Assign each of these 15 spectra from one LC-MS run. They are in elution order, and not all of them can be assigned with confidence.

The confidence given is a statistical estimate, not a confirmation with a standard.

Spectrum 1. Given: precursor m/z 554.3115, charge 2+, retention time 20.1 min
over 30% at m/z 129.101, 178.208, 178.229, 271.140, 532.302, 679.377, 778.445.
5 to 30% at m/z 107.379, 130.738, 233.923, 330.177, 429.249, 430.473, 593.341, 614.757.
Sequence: SK(gg)VFKQEK
Posterior probability: 90%
Competing matches: none
Molecular formula: C49H82N14O15
Peak annotations:
m/z 129.101: y1-H2O
m/z 330.177: b2
m/z 429.249: b3
m/z 679.377: y5
m/z 778.445: y6

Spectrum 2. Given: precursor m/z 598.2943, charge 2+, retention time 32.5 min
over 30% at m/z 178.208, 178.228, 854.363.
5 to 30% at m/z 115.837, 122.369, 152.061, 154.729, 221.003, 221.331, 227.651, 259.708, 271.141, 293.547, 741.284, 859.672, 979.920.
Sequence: VK(gg)IC(cam)M(ox)ETGK
Posterior probability: 90%
Competing matches: none
Molecular formula: C48H86N14O17S2
Peak annotations:
m/z 741.284: y6
m/z 854.363: y7

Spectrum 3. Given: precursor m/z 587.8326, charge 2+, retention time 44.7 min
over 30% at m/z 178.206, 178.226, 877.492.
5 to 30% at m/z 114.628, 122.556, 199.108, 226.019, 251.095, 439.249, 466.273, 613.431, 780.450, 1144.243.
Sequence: TPVPSK(gg)YIR
Posterior probability: 90%
Competing matches: none
Molecular formula: C53H87N15O15
Peak annotations:
m/z 199.108: b2
m/z 439.249: y6++
m/z 780.450: y5
m/z 877.492: y6

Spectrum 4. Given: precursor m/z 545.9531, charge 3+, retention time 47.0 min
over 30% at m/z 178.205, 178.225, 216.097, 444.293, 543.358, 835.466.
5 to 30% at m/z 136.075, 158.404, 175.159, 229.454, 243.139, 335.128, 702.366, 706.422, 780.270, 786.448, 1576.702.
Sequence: SQQSAGK(gg)EYVGIVR
Posterior probability: 90%
Competing matches: none
Molecular formula: C69H114N22O24
Peak annotations:
m/z 136.075: imm Y
m/z 216.097: b2
m/z 444.293: y4
m/z 543.358: y5
m/z 702.366: y12-NH3++
m/z 706.422: y6
m/z 835.466: y7

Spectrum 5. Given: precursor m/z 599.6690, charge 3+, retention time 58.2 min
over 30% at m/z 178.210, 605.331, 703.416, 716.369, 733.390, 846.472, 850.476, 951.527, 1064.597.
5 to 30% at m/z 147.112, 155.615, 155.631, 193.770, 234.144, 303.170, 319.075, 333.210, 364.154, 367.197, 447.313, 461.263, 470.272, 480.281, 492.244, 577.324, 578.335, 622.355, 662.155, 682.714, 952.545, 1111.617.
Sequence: KYEAIQLTFK(gg)QVSK
Posterior probability: 99%
Competing matches: none
Molecular formula: C82H133N21O24
Peak annotations:
m/z 147.112: y1
m/z 234.144: y2
m/z 303.170: b5++
m/z 333.210: y3
m/z 367.197: b6++
m/z 461.263: y4
m/z 470.272: internal-K(gg)QV
m/z 492.244: b4
m/z 605.331: b5
m/z 703.416: y5
m/z 716.369: b6-NH3
m/z 733.390: b6
m/z 846.472: b7
m/z 850.476: y6
m/z 951.527: y7
m/z 1064.597: y8

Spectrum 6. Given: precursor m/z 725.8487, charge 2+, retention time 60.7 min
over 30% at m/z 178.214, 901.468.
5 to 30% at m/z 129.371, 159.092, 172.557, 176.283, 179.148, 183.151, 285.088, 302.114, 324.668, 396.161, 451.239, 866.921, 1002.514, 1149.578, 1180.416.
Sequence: WDFTPC(cam)K(gg)NLR
Posterior probability: 90%
Competing matches: none
Molecular formula: C64H95N19O18S
Peak annotations:
m/z 159.092: imm W
m/z 302.114: b2
m/z 451.239: y6++
m/z 901.468: y6
m/z 1002.514: y7
m/z 1149.578: y8

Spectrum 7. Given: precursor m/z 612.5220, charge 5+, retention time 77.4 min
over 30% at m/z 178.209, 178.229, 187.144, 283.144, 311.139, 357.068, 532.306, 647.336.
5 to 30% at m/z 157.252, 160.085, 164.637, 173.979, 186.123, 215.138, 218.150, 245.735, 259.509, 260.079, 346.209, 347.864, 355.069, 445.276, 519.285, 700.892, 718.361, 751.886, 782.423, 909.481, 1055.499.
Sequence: FYTLIPHDFGMK(gg)KPPLLNNADSVQAK
Posterior probability: 45%
Competing matches: FYTLIPHDFGMKK(gg)PPLLNNADSVQAK, 45%
Too few site-determining ions to place the modification firmly.
Peak annotations under the best match:
m/z 218.150: y2
m/z 283.144: a2
m/z 311.139: b2
m/z 346.209: y3
m/z 445.276: y4
m/z 532.306: y5
m/z 647.336: y6
m/z 718.361: y7

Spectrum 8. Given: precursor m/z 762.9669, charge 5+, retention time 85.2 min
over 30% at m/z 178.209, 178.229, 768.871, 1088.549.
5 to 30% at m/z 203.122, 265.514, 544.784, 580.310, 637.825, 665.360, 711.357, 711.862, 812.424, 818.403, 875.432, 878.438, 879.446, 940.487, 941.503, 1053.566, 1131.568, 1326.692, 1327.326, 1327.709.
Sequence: VMETK(gg)PDKAVSIIEC(cam)DMNVDFDAPLGYKEPER
Posterior probability: 50%
Competing matches: VMETKPDK(gg)AVSIIEC(cam)DMNVDFDAPLGYKEPER, 40%
Too few site-determining ions to place the modification firmly.
Peak annotations under the best match:
m/z 203.122: a2
m/z 580.310: y10++
m/z 637.825: y11++
m/z 711.357: y12++
m/z 711.862: y12++ iso1
m/z 768.871: y13++
m/z 818.403: y14++
m/z 875.432: y15++
m/z 878.438: y7

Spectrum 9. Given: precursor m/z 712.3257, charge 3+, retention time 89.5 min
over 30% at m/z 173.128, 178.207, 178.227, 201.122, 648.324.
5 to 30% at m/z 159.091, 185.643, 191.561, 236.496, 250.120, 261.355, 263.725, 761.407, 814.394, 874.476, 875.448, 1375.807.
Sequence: SLVTWGNFAWM(ox)YYHMGR
Posterior probability: 40%
Competing matches: SLVTWGNFAWMYYHM(ox)GR, 20%
Too few site-determining ions to place the modification firmly.
Peak annotations under the best match:
m/z 159.091: imm W
m/z 173.128: a2
m/z 201.122: b2

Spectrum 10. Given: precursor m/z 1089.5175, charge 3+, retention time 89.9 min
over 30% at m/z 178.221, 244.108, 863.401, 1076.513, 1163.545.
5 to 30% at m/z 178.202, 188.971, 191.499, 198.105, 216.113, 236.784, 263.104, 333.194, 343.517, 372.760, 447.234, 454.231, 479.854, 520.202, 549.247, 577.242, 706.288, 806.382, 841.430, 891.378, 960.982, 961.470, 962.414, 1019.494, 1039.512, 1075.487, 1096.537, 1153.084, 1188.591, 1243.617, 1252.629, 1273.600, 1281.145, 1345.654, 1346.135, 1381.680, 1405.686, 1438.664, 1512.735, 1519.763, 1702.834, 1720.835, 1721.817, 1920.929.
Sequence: GWFDAEGQALDGVSISDLK(gg)SGGVGGSNTNWK
Posterior probability: 99%
Competing matches: none
Molecular formula: C141H212N40O50
Peak annotations:
m/z 216.113: a2
m/z 244.108: b2
m/z 263.104: internal-FD
m/z 333.194: y2
m/z 447.234: y3
m/z 549.247: a5
m/z 577.242: b5
m/z 706.288: b6
m/z 806.382: y7
m/z 863.401: y8
m/z 891.378: b8
m/z 960.982: y18++
m/z 962.414: b9
m/z 1019.494: y10
m/z 1075.487: b10
m/z 1076.513: y11
m/z 1096.537: y21++
m/z 1153.084: y22++
m/z 1163.545: y12
m/z 1188.591: y23++
m/z 1243.617: y24-H2O++
m/z 1252.629: y24++
m/z 1281.145: y25++
m/z 1345.654: y26++
m/z 1405.686: y13
m/z 1438.664: y28++
m/z 1702.834: y16-H2O
m/z 1720.835: y16
m/z 1920.929: y18

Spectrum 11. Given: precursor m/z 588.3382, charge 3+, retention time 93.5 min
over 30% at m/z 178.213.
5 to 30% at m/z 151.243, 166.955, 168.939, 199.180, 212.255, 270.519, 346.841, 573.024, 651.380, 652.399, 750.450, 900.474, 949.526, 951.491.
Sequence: RGLGLC(cam)ATALVSYLIR
Posterior probability: 60%
Competing matches: none
Peak annotations:
m/z 651.380: y5
m/z 750.450: y6
m/z 900.474: b9

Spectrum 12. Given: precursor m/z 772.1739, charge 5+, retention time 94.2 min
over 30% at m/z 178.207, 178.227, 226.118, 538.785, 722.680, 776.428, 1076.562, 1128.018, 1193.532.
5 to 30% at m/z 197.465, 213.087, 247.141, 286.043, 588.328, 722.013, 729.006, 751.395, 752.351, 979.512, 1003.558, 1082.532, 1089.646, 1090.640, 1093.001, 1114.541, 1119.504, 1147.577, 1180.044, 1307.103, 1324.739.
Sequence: WVYHNHIFWTLPHEYC(cam)AMPQVAPDLYAELQK
Posterior probability: 60%
Competing matches: none
Peak annotations:
m/z 213.087: internal-PD
m/z 226.118: internal-PQ
m/z 538.785: y9++
m/z 588.328: y5
m/z 751.395: y6
m/z 752.351: b17+++
m/z 979.512: y8
m/z 1076.562: y9
m/z 1119.504: b17-NH3++
m/z 1128.018: b17++
m/z 1147.577: y10
m/z 1193.532: b18++

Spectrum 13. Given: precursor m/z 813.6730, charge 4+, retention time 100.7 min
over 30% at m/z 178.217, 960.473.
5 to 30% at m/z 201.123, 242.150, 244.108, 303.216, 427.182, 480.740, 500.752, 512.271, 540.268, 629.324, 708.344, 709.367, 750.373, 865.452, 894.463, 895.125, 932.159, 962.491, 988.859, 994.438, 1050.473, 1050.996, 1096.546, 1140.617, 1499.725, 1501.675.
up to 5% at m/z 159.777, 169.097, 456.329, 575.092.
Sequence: GWLAK(gg)LGPDGAAFLQIPAEEIPAYMSVHR
Posterior probability: 60%
Competing matches: none
Peak annotations:
m/z 244.108: b2
m/z 427.182: internal-PAEE
m/z 480.740: y8++
m/z 540.268: internal-PAEEI
m/z 629.324: y5
m/z 750.373: y13++
m/z 960.473: y8
m/z 1499.725: y13

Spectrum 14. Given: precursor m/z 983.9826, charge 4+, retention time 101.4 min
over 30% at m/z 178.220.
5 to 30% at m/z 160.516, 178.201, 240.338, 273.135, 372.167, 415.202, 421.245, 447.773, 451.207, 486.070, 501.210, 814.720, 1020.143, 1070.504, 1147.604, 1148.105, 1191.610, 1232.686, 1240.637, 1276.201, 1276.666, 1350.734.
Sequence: NWAEVFGEGNMFAVSPVSTFQK(gg)EPHGWVVDLVNK
Posterior probability: 55%
Competing matches: none
Peak annotations:
m/z 273.135: a2
m/z 372.167: b3
m/z 501.210: b4
m/z 1147.604: y19++
m/z 1148.105: y19++ iso1
m/z 1240.637: y21++

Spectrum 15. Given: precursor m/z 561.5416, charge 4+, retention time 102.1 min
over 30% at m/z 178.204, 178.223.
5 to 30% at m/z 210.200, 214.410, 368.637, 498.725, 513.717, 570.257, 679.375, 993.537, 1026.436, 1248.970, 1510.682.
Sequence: WFHEHSAMLLAQLNAFLSK
Posterior probability: 60%
Competing matches: none
Peak annotations:
m/z 513.717: b8++
m/z 570.257: b9++
m/z 679.375: y6
m/z 1026.436: b8

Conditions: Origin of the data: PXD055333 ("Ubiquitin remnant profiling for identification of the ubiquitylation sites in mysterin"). Species sampled: Homo sapiens. Recorded for this sample: strain: HEK293T; material: cells; genotype: mysterin RING finger and RZ finger mutant (H4014N/H4509A) overexpression; extract: K-ε-GG ubiquitin remnant peptide enrichment. Enzyme used for proteolysis: trypsin. Note that the data were acquired on Orbitrap Fusion Lumos with HCD fragmentation.